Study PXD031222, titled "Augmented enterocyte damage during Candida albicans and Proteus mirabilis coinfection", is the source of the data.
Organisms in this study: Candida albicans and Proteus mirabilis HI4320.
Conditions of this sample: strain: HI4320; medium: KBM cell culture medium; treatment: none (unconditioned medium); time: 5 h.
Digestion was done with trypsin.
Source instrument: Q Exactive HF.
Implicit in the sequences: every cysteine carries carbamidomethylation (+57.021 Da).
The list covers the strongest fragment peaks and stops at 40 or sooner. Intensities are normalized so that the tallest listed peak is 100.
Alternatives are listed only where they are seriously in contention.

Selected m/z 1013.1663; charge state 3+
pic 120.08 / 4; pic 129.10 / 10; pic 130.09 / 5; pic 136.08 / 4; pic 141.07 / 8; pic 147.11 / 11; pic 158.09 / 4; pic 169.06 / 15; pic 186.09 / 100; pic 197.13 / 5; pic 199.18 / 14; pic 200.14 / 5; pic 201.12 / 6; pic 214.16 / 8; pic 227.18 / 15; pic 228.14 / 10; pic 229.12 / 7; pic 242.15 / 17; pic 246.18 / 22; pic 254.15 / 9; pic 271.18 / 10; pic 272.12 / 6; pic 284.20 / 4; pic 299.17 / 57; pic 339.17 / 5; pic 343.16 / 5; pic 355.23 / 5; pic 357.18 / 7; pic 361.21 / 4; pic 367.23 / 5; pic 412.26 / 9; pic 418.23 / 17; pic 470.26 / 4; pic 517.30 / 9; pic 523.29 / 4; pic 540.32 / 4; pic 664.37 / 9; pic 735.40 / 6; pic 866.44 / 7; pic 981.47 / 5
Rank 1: ANIIQIDLNPSSIGSHCHVDMAFVGDVK
Confidence in the match: strong
Modified residues: only the fixed ones
Monoisotopic mass: 3036.4797 Da
Explained intensity: 91%
Backbone bonds with an ion: 13 of 27
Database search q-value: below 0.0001
Protein: Pyruvate dehydrogenase [ubiquinone] (poxB, B4F191)
Location: 287-314
Observed mass: 3036.477 Da
Order not fixed by the main ion series: A1-N2, I6-V19
Fragment assignments:
- F immonium, 120.08
- y1-H2O+, 129.10
- y1-NH3+, 130.09
- y1+, 147.11
- a2+, 158.09
- b2-NH3+, 169.06
- b2+, 186.09
- int. II-CO, 199.18
- int. NI-CO, 200.14
- int. SI, 201.12
- int. IQ-CO, 214.16
- int. II, 227.18
- int. NI, 228.14
- int. ID, 229.12
- int. IQ, 242.15
- y2+, 246.18
- a3+, 271.18
- int. PSS, 272.12
- b3+, 299.17
- int. DLN, 343.16
- int. IIQ, 355.23
- int. QID, 357.18
- y3+, 361.21
- b4+, 412.26
- y4+, 418.23
- int. IQID, 470.26
- y5+, 517.30
- b5-NH3+, 523.29
- b5+, 540.32
- y6+, 664.37
- y7+, 735.40
- y8+, 866.44
- y9+, 981.47